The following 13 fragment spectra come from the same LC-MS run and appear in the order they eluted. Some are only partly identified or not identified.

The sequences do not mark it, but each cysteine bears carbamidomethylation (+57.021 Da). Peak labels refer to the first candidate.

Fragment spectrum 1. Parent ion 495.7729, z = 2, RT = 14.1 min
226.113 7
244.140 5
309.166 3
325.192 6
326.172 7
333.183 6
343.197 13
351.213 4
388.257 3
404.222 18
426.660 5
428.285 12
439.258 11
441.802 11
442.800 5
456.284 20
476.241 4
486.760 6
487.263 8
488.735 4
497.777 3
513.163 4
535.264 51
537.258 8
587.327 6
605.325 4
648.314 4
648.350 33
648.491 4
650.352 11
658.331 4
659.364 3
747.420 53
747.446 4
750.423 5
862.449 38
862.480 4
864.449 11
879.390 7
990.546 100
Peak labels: b3-H2O at 325.192 | b3-NH3 at 326.172 | y3 at 333.183 | b3 at 343.197 | y4 at 404.222 | a4 at 428.285 | b4-NH3 at 439.258 | b4 at 456.284 | p-H2O++ at 486.760 | p-NH3++ at 487.263 | y5 at 535.264 | b5 at 587.327 | y6 at 648.350 | y7 at 747.420 | y8 at 862.449 | p at 990.546
Peptide candidates: {"KDVIMATGR": 0.99}
Calculated monoisotopic mass: 989.5328 Da | Precursor error: -1.6 ppm | Bond coverage: 6 of 8

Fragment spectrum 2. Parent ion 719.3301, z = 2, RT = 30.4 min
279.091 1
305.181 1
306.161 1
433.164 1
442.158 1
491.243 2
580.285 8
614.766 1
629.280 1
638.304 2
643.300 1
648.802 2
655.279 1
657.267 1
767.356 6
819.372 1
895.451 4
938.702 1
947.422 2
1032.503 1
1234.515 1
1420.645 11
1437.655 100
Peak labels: y3 at 305.181 | b3 at 442.158 | y5 at 491.243 | y10++ at 580.285 | y11-NH3++ at 629.280 | y7 at 767.356 | y8 at 895.451 | b7 at 947.422 | b10 at 1234.515 | p at 1437.655
Peptide candidates: {"YDYTKFEGETGK": 0.99}
Calculated monoisotopic mass: 1436.6460 Da | Precursor error: -0.2 ppm | Bond coverage: 7 of 11 | Source protein: Enolase (eno, A5FN12)

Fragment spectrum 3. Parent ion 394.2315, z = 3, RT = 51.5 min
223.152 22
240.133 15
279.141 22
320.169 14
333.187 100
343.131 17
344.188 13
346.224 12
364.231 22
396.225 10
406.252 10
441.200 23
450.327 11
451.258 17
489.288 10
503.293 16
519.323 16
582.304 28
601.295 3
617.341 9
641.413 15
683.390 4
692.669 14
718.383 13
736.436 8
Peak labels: b3-H2O at 320.169 | y3 at 333.187 | internal IHL at 364.231 | b4 at 451.258 | y5 at 503.293 | y6 at 617.341 | b7-NH3 at 718.383
Peptide candidates: {"SIHLLNGLGTR": 0.85, "SLHILNGLGTR": 0.05}
The sequence fits with Ile and with Leu.
Calculated monoisotopic mass: 1179.6724 Da | Precursor error: +0.2 ppm | Bond coverage: 4 of 10

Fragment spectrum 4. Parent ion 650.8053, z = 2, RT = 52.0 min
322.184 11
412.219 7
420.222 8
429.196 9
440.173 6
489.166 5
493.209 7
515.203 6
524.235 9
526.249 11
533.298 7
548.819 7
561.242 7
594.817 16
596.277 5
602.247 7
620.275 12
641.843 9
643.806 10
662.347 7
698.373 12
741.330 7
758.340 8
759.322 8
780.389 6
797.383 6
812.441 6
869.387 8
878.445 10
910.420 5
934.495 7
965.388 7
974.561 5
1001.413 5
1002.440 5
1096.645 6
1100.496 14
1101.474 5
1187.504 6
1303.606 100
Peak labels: y4 at 524.235 | b5-NH3 at 526.249 | y6 at 758.340 | y8 at 1001.413 | y9 at 1100.496 | y10 at 1187.504
Peptide candidates: {"LSVDQYAFDDK": 0.90}
Calculated monoisotopic mass: 1299.5983 Da | Precursor error: -1.7 ppm | Bond coverage: 5 of 10 | Source protein: SusC-like TonB-dependent receptor (Fjoh_3127, A5FF77)

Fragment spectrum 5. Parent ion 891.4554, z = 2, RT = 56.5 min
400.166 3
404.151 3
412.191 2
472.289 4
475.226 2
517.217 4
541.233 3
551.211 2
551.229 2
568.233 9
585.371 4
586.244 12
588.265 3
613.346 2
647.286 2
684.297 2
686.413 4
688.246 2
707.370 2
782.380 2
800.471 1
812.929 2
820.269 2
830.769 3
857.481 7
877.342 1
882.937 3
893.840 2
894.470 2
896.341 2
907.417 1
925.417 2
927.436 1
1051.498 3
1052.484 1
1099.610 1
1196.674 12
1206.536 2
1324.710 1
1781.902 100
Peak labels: b5-H2O at 568.233 | b5 at 586.244 | p-NH3++ at 882.937 | y10 at 1196.674 | p at 1781.902
Peptide candidates: {"LNDNEYAEIIAIFEK": 0.60}

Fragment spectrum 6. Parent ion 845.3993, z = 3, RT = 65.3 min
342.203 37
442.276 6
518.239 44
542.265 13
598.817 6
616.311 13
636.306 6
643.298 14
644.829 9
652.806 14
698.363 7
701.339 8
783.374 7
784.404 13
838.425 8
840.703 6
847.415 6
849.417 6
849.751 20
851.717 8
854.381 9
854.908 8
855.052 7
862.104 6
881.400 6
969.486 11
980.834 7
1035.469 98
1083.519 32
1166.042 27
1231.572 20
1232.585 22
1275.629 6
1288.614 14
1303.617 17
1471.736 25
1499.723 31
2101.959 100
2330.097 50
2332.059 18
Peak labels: y10++ at 518.239 | b10++ at 542.265 | y12++ at 616.311 | y13-NH3++ at 636.306 | b12-H2O++ at 643.298 | y15++ at 783.374 | b7 at 784.404 | y8 at 881.400 | b9 at 969.486 | y10 at 1035.469 | b10 at 1083.519 | b22++ at 1166.042 | y12 at 1231.572 | y12 13C at 1232.585 | y13 at 1288.614 | b12 at 1303.617 | a14 at 1471.736 | b14 at 1499.723
Peptide candidates: {"GITHFDLANNYGPVPGSAEENFGK": 0.90}
Calculated monoisotopic mass: 2533.1874 Da | Precursor error: -4.5 ppm | Bond coverage: 8 of 23

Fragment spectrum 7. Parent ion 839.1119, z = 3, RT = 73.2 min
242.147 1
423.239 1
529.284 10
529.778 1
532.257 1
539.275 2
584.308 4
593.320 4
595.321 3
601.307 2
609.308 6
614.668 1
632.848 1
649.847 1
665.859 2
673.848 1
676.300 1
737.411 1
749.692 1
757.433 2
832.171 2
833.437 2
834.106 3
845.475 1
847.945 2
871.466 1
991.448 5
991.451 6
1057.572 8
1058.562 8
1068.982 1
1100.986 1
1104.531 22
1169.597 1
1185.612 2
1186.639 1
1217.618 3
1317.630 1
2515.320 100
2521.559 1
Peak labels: y7++ at 423.239 | y9++ at 529.284 | y10-H2O++ at 584.308 | y10++ at 593.320 | b10++ at 609.308 | y11++ at 649.847 | b11++ at 665.859 | b5 at 676.300 | p-NH3+++ at 833.437 | y7 at 845.475 | b8 at 991.448 | y9 at 1057.572 | b9 at 1104.531 | y10 at 1185.612 | b10 at 1217.618 | p at 2515.320
Peptide candidates: {"QRFDEISDLIIQPDVISDQKR": 0.90}
Calculated monoisotopic mass: 2514.3078 Da | Precursor error: +2.4 ppm | Bond coverage: 7 of 20 | Source protein: Peptide chain release factor 1 (prfA, A5FHI8)

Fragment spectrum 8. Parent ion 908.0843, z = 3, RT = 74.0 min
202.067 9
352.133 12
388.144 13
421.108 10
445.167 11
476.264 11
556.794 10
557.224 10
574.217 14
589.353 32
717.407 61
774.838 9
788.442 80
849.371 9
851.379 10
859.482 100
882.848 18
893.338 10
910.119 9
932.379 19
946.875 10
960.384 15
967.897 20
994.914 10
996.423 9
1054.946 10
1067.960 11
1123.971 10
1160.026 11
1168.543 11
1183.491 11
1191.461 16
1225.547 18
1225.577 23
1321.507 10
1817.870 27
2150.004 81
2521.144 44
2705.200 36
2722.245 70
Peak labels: b4 at 388.144 | y4 at 476.264 | y11-NH3++ at 556.794 | b5 at 574.217 | y5 at 589.353 | y6 at 717.407 | y7 at 788.442 | y8 at 859.482 | b16++ at 882.848 | b17++ at 932.379 | b18++ at 967.897 | b19-NH3++ at 994.914 | b21++ at 1123.971 | y22++ at 1225.547 | y23 at 2521.144
Peptide candidates: {"SNADWGNFERGDDEGNVAAQLMGIR": 0.90}
Calculated monoisotopic mass: 2721.2201 Da | Precursor error: +4.0 ppm | Bond coverage: 10 of 24 | Source protein: Starch-binding associating with outer membrane (SAMN05444388_101373, A0A1M5GES7)

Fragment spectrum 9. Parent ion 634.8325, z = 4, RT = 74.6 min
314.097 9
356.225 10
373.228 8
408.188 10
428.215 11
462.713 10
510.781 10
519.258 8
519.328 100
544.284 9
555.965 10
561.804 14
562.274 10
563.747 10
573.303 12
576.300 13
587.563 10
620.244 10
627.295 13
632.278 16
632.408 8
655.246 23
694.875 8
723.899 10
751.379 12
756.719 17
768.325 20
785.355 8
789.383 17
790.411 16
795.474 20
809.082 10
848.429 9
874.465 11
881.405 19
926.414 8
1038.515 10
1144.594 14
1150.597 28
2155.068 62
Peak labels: b10++ at 519.258 | y4 at 519.328 | y5 at 632.408 | b15-NH3++ at 789.383 | b8-H2O at 790.411 | y6 at 795.474 | y9 at 1144.594 | b11 at 1150.597
Peptide candidates: {"IGVISNSHDNIIEDSFYIPFKK": 0.90}
Calculated monoisotopic mass: 2535.3009 Da | Precursor error: -0.0 ppm | Bond coverage: 6 of 21 | Source protein: Multimeric flavodoxin WrbA (SAMN05444388_101760, A0A1M6Q7A5)

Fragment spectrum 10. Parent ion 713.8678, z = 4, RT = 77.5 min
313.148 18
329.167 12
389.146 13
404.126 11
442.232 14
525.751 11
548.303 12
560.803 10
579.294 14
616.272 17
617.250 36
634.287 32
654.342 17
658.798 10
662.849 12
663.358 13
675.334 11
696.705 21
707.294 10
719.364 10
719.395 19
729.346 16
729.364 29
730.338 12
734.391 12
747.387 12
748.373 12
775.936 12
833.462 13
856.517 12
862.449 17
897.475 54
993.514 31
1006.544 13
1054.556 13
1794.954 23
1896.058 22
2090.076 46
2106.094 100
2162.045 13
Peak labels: internal PNT at 313.148 | y6-H2O++ at 329.167 | b3-NH3 at 389.146 | y12+++ at 442.232 | y10++ at 560.803 | b5-H2O at 616.272 | b5-NH3 at 617.250 | b5 at 634.287 | y12-NH3++ at 654.342 | y12++ at 662.849 | y6 at 675.334 | y13++ at 719.395 | b6-H2O at 729.364 | b6-NH3 at 730.338 | y14++ at 775.936 | y15++ at 833.462 | y17++ at 897.475 | y20 at 2106.094
Peptide candidates: {"QYNLDLPNTAGDILFGKFGIEAGKDR": 0.90}
Calculated monoisotopic mass: 2851.4505 Da | Precursor error: -2.9 ppm | Bond coverage: 9 of 25 | Source protein: Transporter (SAMN05444388_102590, A0A1M5JLB0)

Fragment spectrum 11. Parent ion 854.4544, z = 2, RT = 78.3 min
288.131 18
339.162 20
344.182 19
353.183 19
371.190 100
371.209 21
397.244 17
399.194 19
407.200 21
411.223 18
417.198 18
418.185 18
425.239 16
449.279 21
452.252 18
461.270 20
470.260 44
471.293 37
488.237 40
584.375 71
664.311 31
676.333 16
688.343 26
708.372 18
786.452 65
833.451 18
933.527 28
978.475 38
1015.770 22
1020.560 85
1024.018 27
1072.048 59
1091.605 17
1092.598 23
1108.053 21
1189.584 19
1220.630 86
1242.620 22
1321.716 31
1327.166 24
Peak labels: b4-H2O at 371.190 | internal STVE at 417.198 | b5-H2O at 470.260 | y4 at 471.293 | y5 at 584.375 | b7 at 688.343 | y7 at 786.452 | y8 at 933.527 | y9 at 1020.560 | y10 at 1091.605 | y10 13C at 1092.598 | y11 at 1220.630
Peptide candidates: {"SLSTVEASFAMLNLPK": 0.90}
Calculated monoisotopic mass: 1706.8913 Da | Precursor error: +1.7 ppm | Bond coverage: 7 of 15

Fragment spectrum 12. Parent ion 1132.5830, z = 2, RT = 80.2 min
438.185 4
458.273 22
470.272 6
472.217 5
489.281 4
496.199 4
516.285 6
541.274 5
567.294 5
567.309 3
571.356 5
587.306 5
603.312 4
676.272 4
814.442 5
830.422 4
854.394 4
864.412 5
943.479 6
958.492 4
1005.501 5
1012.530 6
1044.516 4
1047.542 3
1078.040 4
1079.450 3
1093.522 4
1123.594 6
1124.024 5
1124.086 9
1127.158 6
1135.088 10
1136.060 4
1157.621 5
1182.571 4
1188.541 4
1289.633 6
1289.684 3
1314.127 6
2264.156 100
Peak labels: y4 at 458.273 | b5 at 516.285 | y5 at 571.356 | b6 at 603.312 | y7 at 814.442 | y8 at 943.479 | b9-H2O at 958.492 | y9 at 1044.516 | p-H2O++ at 1123.594 | p-NH3++ at 1124.086 | y10 at 1157.621 | p at 2264.156
Peptide candidates: {"MLGLTSPYLMITEENIPSVR": 0.90}
Calculated monoisotopic mass: 2263.1592 Da | Precursor error: -3.4 ppm | Bond coverage: 8 of 19

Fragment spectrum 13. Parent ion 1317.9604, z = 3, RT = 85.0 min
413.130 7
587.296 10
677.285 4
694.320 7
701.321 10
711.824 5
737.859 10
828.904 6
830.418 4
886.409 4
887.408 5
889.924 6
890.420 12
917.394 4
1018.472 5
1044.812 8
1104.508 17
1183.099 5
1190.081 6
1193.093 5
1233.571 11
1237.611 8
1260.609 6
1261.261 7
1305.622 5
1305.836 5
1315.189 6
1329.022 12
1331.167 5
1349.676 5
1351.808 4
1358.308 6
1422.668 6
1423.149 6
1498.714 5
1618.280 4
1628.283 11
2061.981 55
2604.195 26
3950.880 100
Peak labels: y5 at 701.321 | y7 at 886.409 | y7 13C at 887.408 | y9 at 1104.508 | y34+++ at 1261.261 | b13 at 1349.676 | y25++ at 1422.668 | y28++ at 1618.280
Peptide candidates: {"GIPSAGAYEYVQIQEDGLPVFEDGALQFANADTFYR": 0.60}

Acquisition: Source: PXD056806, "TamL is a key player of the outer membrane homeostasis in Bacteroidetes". This sample is of Flavobacterium johnsoniae origin. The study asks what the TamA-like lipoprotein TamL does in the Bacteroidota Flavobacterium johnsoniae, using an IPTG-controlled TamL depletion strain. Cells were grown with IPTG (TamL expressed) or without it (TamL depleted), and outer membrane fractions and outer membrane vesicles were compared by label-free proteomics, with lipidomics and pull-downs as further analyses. Recorded for this sample: medium: CYE medium. Cleavage enzyme: trypsin. The instrument was timsTOF Pro.